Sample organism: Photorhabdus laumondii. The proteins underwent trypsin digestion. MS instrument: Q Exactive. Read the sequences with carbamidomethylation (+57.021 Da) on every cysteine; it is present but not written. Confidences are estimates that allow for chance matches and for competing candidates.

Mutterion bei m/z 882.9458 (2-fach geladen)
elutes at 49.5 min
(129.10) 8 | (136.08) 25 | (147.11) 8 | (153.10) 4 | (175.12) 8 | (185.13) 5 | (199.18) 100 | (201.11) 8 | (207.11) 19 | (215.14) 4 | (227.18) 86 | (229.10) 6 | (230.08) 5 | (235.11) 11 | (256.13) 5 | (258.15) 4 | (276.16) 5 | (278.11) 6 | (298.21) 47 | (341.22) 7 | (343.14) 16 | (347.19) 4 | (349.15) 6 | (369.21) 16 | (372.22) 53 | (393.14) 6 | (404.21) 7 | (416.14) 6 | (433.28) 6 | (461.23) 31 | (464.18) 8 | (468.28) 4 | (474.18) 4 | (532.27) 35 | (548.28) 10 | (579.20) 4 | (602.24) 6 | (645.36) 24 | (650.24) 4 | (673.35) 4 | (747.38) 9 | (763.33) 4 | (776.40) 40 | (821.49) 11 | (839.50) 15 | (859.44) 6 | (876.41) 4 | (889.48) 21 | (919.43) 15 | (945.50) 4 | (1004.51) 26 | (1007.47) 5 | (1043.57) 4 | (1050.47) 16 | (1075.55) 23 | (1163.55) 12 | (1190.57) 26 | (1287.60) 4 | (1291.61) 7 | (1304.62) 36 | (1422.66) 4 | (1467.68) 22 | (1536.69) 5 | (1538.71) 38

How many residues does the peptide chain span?
17 residues in total.

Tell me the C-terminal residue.
Lysine, written K.

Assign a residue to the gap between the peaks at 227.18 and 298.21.
The spacing comes out at 71.03. That corresponds to alanine (A), residue mass 71.04.

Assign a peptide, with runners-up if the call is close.
1. IIAYNDADIMLAGGAEK, probability 0.99

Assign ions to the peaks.
  147.11 y1
  276.16 y2
  347.19 y3
  404.21 y4
  461.23 y5
  532.27 y6
  645.36 y7
  776.40 y8
  889.48 y9
  1004.51 y10
  1075.55 y11
  1190.57 y12
  1467.68 y14
  1538.71 y15
  227.18 b2
  298.21 b3
  876.41 b8
  129.10 y1-18
  258.15 y2-18
  199.18 a2
  185.13 internal-IA
  207.11 internal-AY-28
  230.08 internal-ND
  235.11 internal-AY
  278.11 internal-YN
  349.15 internal-AYN
  393.14 internal-YND
  416.14 internal-NDAD
  464.18 internal-AYND
  136.08 immonium Y

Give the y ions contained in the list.
y1, y2, y3, y4, y5, y6, y7, y8, y9, y10, y11, y12, y14 and y15.

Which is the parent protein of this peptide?
3-oxoacyl-[acyl-carrier-protein] synthase 2 (fabF, A0A6L9JLJ1), residues 178 to 194.